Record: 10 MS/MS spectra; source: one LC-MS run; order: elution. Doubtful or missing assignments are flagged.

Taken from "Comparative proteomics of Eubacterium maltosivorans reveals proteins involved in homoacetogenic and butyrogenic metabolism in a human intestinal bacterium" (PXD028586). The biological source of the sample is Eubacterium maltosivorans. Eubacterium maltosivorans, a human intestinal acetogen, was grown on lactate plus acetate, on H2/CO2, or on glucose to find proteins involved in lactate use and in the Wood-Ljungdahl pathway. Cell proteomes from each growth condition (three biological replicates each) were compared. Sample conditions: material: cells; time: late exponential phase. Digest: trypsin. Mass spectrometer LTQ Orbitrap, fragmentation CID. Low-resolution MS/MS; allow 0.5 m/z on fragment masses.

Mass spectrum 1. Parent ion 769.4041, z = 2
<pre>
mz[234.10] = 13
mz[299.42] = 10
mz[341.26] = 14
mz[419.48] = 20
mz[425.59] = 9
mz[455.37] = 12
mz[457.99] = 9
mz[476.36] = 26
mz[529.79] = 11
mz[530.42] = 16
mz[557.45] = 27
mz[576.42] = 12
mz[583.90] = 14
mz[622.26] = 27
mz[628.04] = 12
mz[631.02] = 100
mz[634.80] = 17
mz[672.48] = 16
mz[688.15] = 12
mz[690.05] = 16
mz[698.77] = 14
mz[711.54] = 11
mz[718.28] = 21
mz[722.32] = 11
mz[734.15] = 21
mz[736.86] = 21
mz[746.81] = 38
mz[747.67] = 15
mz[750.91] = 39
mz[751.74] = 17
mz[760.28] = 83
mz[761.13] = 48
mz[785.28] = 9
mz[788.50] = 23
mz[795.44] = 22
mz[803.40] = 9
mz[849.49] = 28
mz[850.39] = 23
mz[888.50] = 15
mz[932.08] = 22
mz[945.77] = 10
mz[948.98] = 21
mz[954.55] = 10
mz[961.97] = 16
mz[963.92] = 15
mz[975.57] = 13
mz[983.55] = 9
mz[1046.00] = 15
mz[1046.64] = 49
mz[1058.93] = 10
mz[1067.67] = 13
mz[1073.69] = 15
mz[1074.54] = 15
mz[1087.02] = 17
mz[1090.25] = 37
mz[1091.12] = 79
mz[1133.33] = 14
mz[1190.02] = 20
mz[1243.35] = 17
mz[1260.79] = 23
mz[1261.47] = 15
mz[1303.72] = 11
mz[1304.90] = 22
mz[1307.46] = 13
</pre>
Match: YLGIQLDEEKNSK isolated at M+1
Est. probability: 99%
Peak annotations: 234.10 [y2], 419.48 [a4], 476.36 [y4], 557.45 [b5-H2O], 631.02 [y11 2+], 760.28 [parent-H2O 2+], 803.40 [b7], 849.49 [y7], 1090.25 [y9], 1260.79 [y11], 1303.72 [b11]

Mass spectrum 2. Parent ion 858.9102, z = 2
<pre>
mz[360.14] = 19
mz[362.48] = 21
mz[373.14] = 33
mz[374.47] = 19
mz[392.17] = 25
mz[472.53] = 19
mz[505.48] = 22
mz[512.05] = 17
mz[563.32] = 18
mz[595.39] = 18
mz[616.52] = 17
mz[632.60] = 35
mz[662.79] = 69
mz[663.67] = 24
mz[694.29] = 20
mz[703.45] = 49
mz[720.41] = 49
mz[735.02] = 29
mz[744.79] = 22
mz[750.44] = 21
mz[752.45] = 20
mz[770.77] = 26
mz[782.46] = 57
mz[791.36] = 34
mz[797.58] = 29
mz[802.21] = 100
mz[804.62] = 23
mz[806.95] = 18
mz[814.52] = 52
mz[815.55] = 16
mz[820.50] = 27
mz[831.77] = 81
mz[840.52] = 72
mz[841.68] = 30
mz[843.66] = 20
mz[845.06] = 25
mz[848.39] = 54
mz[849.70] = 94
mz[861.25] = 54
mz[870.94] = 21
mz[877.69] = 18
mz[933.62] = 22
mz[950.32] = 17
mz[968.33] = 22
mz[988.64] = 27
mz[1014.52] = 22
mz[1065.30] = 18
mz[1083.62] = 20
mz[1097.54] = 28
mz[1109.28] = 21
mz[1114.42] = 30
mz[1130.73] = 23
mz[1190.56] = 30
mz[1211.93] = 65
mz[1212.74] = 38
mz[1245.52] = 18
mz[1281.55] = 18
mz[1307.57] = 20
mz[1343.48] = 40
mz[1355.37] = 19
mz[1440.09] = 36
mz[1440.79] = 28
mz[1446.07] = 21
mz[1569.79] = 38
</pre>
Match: IYDIDYETAAREEK isolated at M+1
Est. probability: 99%
Peak annotations: 374.47 [b3-H2O], 392.17 [b3], 505.48 [b4], 632.60 [y5], 703.45 [y6], 720.41 [y12 2+], 802.21 [y13 2+], 804.62 [y7], 849.70 [parent-H2O 2+], 933.62 [y8], 1211.93 [y10], 1212.74 [y10 isotope], 1440.09 [y12], 1440.79 [b12], 1569.79 [b13]

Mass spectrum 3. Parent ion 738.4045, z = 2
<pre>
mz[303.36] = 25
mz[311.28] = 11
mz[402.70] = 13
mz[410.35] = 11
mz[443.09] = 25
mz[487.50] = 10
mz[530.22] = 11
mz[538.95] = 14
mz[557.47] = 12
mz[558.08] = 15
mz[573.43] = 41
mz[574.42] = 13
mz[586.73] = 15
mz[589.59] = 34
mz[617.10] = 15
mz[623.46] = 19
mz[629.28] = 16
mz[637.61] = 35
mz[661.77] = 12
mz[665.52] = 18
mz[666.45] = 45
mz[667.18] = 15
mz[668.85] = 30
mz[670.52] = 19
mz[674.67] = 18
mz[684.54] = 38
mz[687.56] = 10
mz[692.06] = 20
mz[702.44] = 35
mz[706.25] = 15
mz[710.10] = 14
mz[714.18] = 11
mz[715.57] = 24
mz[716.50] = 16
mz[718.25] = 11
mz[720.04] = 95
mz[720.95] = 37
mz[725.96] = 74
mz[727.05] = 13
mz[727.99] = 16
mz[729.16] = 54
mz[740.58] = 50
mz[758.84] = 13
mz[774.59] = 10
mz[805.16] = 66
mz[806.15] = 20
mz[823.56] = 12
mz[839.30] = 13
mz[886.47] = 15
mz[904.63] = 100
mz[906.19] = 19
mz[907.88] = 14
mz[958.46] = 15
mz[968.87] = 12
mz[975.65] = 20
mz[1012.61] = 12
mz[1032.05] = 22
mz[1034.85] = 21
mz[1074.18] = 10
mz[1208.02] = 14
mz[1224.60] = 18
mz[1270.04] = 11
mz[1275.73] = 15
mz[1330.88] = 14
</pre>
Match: SIELKVSEEELAK isolated at M+1
Est. probability: 99%
Peak annotations: 573.43 [y10 2+], 589.59 [y5], 670.52 [b6], 718.25 [y6], 729.16 [parent-H2O 2+], 805.16 [y7], 806.15 [y7 isotope], 886.47 [b8 or y8-H2O], 904.63 [y8]

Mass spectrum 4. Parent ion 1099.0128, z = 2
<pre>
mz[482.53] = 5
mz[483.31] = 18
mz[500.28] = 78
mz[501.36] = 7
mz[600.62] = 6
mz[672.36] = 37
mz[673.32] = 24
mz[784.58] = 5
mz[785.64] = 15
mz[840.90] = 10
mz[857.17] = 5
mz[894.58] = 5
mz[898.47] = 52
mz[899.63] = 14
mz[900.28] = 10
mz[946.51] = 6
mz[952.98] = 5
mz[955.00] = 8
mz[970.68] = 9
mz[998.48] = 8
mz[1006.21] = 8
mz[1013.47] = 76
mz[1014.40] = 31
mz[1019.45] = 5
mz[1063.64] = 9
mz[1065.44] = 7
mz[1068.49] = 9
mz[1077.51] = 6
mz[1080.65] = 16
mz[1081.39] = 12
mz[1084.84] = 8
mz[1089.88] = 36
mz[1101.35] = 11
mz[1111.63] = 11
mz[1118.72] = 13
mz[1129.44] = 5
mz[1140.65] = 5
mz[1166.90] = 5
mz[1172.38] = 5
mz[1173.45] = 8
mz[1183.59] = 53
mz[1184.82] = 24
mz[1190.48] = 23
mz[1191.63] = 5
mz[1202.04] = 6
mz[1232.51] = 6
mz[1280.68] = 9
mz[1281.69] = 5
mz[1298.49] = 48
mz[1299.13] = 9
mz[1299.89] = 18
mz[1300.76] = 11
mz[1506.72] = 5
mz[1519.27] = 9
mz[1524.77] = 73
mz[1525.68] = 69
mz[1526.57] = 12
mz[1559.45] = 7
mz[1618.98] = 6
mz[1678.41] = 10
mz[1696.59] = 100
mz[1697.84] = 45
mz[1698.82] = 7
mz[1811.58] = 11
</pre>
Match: RVEDGDIIVADDNFGC[Propionamide]GSSR isolated at M+1
Est. probability: 85%
Other possibilities: RVEDGDIIVADDN[Deamidated]FGC[Propionamide]GSSR - 15%
The 1 Da shift has two readings: isotope or deamidation.
Peak annotations for the first candidate: 483.31 [b4-NH3], 500.28 [b4], 501.36 [b4 isotope], 672.36 [b6], 784.58 [y7], 785.64 [b7], 898.47 [y8 or b8], 1013.47 [y9], 1014.40 [y9 isotope], 1068.49 [b10], 1089.88 [parent-H2O 2+], 1183.59 [b11], 1280.68 [b12-H2O], 1298.49 [y12], 1506.72 [y14-H2O], 1524.77 [y14], 1525.68 [y14 isotope], 1696.59 [y16], 1811.58 [y17]

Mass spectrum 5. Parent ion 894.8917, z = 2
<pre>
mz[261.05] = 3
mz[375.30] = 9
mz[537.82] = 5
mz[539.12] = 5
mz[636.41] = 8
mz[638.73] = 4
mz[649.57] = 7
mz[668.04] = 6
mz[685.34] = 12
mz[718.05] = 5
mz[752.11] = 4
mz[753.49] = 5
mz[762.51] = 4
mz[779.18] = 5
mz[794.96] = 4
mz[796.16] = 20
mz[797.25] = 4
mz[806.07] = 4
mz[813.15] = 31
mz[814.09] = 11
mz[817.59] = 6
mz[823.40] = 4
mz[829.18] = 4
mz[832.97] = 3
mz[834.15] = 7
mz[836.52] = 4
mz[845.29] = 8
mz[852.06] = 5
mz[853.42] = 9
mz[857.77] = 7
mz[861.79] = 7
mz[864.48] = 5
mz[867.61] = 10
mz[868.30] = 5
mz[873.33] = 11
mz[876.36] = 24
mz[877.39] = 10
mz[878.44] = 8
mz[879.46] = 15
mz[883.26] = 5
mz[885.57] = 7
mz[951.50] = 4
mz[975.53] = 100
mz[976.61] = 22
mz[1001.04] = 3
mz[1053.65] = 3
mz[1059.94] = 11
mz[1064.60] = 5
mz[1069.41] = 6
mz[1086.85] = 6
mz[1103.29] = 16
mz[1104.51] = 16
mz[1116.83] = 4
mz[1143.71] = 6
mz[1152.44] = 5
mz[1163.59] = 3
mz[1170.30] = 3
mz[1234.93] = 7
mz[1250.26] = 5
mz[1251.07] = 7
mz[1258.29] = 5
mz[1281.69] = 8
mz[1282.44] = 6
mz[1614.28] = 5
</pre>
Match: MENYFQPEIEC[Propionamide]ASR isolated at M+1
Est. probability: 98%
Peak annotations: 261.05 [b2], 375.30 [b3], 636.41 [y5], 685.34 [b5], 796.16 [b6-NH3], 797.25 [b6-NH3 isotope], 813.15 [b6], 814.09 [b6 isotope], 829.18 [y13 2+], 885.57 [parent-H2O 2+], 975.53 [y8], 976.61 [y8 isotope], 1103.29 [y9], 1152.44 [b9], 1281.69 [b10]

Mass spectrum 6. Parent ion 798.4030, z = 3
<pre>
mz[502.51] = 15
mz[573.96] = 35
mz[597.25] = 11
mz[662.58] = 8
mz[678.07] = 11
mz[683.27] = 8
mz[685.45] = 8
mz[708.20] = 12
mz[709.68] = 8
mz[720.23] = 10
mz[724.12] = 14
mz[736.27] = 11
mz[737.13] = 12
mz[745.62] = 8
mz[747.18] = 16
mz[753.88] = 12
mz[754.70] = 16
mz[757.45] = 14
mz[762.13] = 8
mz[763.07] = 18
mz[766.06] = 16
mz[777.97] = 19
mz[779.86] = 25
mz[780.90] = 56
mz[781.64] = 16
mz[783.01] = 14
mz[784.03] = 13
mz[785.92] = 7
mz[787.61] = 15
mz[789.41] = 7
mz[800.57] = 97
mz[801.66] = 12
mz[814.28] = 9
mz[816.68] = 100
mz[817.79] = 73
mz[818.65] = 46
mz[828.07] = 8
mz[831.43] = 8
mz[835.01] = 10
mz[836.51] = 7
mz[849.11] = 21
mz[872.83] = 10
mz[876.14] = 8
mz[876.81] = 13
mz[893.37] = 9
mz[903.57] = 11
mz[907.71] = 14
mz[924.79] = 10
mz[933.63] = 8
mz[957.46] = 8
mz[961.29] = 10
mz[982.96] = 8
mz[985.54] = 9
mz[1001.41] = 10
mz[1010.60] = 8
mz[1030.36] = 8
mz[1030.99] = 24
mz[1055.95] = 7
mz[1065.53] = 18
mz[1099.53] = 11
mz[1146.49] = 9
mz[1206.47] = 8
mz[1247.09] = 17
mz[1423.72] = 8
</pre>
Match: AMGIDVIGKDVFPTM[Oxidation]GELTPER isolated at M+1
Est. probability: 35%
Peak annotations: 502.51 [y4], 573.96 [y10 2+], 745.62 [y13-H2O 2+], 754.70 [y13 2+], 757.45 [b8], 787.61 [b15-H2O 2+], 903.57 [y16 2+], 1010.60 [y18 2+], 1146.49 [y10]

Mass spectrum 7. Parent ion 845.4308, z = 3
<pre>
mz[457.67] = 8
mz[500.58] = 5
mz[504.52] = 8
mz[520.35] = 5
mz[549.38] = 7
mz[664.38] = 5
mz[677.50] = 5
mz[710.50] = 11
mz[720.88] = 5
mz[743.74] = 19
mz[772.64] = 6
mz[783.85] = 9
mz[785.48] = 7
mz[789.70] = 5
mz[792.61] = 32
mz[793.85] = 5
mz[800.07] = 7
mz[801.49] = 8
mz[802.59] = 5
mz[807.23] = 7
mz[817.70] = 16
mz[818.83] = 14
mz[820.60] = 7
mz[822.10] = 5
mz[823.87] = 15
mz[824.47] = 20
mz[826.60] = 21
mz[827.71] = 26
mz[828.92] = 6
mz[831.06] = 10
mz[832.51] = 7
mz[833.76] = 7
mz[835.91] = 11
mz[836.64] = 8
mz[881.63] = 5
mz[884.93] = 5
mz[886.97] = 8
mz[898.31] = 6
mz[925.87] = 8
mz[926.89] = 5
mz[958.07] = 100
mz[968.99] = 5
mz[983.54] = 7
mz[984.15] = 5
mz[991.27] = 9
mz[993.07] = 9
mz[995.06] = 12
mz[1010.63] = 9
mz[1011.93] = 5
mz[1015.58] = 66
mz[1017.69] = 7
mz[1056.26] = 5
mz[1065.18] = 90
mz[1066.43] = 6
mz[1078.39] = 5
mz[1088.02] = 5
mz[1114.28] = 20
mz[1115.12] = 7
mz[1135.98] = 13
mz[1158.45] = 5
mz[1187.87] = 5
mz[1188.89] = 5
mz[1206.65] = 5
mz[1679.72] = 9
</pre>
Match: GTFVVDPDGVIKVYEIHDM[Oxidation]GIGR isolated at M+1
Est. probability: 99%
Peak annotations: 457.67 [y8 2+], 504.52 [b5], 549.38 [y5], 677.50 [y18 3+], 710.50 [y19 3+], 743.74 [y20 3+], 792.61 [y21 3+], 823.87 [y14 2+], 958.07 [y17 2+], 984.15 [b18-H2O 2+], 993.07 [b18 2+], 1015.58 [y18 2+], 1065.18 [y19 2+], 1066.43 [b19 2+], 1206.65 [y10]

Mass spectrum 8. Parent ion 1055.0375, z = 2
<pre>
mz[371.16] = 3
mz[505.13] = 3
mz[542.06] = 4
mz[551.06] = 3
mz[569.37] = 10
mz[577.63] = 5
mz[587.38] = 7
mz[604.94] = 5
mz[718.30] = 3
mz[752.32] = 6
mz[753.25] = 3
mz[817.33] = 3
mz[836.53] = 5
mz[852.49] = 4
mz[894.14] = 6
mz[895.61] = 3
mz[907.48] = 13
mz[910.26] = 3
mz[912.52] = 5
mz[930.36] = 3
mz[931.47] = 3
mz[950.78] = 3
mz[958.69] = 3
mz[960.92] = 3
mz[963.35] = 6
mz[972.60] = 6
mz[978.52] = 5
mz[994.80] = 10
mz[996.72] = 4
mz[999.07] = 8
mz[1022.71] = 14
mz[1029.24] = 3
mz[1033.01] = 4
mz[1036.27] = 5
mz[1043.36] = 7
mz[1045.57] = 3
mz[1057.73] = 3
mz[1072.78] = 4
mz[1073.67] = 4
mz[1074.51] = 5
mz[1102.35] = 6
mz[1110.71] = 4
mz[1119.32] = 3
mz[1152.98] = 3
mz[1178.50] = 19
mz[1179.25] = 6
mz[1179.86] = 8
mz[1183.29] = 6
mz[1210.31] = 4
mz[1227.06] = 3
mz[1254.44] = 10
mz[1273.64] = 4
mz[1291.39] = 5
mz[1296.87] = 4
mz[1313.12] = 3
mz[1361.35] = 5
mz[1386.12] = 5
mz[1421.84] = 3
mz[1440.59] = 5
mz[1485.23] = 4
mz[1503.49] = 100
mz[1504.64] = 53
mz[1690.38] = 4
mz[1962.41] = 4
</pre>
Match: STDTSIPDIGTIANNTFNVK isolated at M+1
Est. probability: 90%
Peak annotations: 752.32 [y14 2+], 817.33 [b8], 836.53 [y7], 852.49 [y16 2+], 907.48 [y8], 912.52 [b9-H2O], 930.36 [b9], 1045.57 [parent-H2O 2+], 1178.50 [y11], 1254.44 [b13-H2O], 1273.64 [y12-H2O], 1503.49 [y14], 1504.64 [y14 isotope]

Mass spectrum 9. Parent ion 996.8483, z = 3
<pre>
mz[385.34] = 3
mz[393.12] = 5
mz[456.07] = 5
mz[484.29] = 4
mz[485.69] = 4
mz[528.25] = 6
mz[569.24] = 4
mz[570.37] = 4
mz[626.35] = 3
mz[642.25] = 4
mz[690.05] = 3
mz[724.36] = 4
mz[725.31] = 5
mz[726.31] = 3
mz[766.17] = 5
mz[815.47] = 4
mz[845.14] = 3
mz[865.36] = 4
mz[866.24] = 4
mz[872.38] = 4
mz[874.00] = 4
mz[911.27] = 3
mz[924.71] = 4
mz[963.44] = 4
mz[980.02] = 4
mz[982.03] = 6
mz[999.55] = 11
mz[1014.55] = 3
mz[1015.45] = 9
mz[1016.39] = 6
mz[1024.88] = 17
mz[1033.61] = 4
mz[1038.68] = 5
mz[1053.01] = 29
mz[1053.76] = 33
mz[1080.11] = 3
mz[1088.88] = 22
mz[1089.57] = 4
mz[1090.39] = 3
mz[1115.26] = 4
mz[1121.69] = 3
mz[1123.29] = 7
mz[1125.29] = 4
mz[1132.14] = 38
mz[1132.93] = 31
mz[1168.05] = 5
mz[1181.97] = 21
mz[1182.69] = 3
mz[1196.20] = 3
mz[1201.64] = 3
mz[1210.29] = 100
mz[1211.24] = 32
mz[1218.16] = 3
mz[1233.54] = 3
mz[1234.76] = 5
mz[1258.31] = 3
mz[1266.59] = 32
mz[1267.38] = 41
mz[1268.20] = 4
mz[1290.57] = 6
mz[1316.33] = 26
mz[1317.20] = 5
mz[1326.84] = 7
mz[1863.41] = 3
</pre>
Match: AADVVLGVSAGSIEELHDTVEKIEASGYK isolated at M+1
Est. probability: 90%
Peak annotations: 456.07 [b5], 569.24 [b6], 725.31 [b8], 726.31 [b8 isotope], 865.36 [b10-H2O], 999.55 [a12], 1015.45 [y18-H2O 2+], 1024.88 [y18 2+], 1053.01 [y19 2+], 1088.88 [y20 2+], 1132.14 [y21 2+], 1181.97 [y22 2+], 1210.29 [y23 2+], 1266.59 [y24 2+], 1267.38 [b25 2+], 1316.33 [y25 2+]

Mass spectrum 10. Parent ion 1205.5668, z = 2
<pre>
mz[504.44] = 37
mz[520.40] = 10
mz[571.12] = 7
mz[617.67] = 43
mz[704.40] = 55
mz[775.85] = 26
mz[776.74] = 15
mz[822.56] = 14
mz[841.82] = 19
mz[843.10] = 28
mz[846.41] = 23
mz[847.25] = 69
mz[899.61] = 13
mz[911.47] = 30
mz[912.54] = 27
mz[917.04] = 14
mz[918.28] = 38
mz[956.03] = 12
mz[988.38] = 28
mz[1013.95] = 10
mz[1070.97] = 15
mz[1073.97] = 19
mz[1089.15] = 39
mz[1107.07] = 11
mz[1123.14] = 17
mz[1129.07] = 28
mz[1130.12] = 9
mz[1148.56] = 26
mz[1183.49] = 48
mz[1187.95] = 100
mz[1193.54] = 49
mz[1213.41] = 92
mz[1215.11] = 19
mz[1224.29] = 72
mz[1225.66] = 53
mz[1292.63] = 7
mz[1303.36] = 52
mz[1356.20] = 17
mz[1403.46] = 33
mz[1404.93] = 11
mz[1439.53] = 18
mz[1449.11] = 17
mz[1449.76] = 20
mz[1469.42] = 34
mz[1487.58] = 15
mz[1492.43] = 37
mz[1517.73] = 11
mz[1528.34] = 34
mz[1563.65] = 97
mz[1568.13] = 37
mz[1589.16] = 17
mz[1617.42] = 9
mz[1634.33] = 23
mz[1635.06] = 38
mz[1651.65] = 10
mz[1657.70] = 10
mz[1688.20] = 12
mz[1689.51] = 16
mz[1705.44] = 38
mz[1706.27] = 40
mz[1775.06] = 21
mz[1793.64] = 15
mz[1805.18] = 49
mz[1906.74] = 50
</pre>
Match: EDWGTGENAFSNIAAAASLLDEK isolated at M+1
Est. probability: 90%
Peak annotations: 504.44 [y4], 571.12 [b5-H2O], 617.67 [y5], 704.40 [y6], 846.41 [y8], 899.61 [y9-H2O], 988.38 [y10], 1449.76 [y14], 1563.65 [b15], 1635.06 [y16]